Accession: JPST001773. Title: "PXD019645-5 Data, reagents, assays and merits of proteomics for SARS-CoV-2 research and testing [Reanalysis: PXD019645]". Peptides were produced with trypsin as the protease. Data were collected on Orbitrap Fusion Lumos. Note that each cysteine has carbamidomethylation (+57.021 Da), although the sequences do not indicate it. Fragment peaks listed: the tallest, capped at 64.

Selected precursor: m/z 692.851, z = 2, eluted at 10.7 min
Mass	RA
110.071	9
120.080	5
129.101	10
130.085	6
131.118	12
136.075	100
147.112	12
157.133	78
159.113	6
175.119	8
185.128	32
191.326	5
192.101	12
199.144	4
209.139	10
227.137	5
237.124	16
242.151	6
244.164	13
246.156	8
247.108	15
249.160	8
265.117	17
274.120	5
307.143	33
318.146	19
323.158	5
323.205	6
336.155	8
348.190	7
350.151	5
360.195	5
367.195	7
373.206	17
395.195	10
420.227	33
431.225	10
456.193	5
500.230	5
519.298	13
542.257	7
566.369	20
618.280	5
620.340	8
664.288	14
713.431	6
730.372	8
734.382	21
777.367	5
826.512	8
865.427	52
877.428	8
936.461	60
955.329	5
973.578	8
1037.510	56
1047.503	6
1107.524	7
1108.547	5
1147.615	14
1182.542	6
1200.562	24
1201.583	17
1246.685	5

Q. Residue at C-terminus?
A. K, lysine.

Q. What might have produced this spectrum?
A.
1. AIYTAMNTVLCK (confidence 99%)

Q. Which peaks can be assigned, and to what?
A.
m/z 129.101: y1-H2O
m/z 130.085: y1-NH3
m/z 136.075: immonium Y
m/z 147.112: y1
m/z 157.133: a2
m/z 185.128: b2
m/z 237.124: internal-YT-CO
m/z 247.108: internal-YT-H2O
m/z 265.117: internal-YT
m/z 274.120: internal-LC
m/z 307.143: y2
m/z 318.146: internal-YTA-H2O
m/z 336.155: internal-YTA
m/z 348.190: b3
m/z 420.227: y3
m/z 431.225: b4-H2O
m/z 519.298: y4
m/z 620.340: y5
m/z 734.382: y6
m/z 865.427: y7
m/z 936.461: y8
m/z 1037.510: y9
m/z 1200.562: y10

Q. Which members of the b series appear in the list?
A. b2 and b3.

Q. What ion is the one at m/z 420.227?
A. The signal at m/z 420.227 is annotated y3: the last 3 residues (LCK), charge 1+.